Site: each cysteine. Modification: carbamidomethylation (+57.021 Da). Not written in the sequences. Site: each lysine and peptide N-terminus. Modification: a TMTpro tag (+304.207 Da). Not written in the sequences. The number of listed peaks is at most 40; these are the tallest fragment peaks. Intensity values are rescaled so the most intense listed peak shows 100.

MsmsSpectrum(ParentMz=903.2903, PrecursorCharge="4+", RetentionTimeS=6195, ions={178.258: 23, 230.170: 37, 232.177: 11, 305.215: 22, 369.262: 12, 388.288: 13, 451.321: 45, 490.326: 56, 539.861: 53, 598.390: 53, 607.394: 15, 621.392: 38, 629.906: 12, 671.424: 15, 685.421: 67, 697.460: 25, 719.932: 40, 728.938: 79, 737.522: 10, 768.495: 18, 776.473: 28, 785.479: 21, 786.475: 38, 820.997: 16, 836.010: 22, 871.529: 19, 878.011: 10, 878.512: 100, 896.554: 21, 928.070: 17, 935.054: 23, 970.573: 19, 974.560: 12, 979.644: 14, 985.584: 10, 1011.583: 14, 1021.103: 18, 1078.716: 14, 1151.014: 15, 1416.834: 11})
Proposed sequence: KLEVYQSIADLAVGAKDQAVFK
P(correct): 99%
Modified residues: only the fixed ones | Molecular formula: C141[13C]28H277N31[15N]8O45 | Theoretical neutral mass: 3609.1288 Da | Intensity explained: 84% | Cleavages seen: 18 of 21 | Observed mass: 3609.132 Da | Residues whose order the peaks leave open: L2-E3, G14-K16
Ions assigned: 305.215 cleaved tag, 369.262 b(1)^2, 451.321 y(1), 490.326 b(3)^2, 539.861 b(4)^2, 598.390 y(2), 621.392 b(5)^2, 685.421 b(6)^2, 697.460 y(3), 719.932 b(7)-18^2, 728.938 b(7)^2, 737.522 b(1), 768.495 y(4), 776.473 b(8)-18^2, 785.479 b(8)^2, 786.475 y(9)^2, 820.997 b(9)^2, 836.010 y(10)^2, 871.529 y(11)^2, 878.512 b(10)^2, 896.554 y(5), 928.070 y(12)^2, 935.054 b(11)^2, 970.573 b(12)^2, 979.644 b(3), 985.584 y(13)^2, 1011.583 y(6), 1021.103 y(14)^2, 1078.716 b(4)

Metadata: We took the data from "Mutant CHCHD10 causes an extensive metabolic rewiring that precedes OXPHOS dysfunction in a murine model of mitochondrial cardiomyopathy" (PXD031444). Taxon: Mus musculus. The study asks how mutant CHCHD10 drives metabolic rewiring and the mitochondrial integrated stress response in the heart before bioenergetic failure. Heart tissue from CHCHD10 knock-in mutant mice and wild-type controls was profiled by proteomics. Recorded for this sample: material: heart. Protein digestion was performed with trypsin. Instrument: Orbitrap Fusion Lumos, HCD.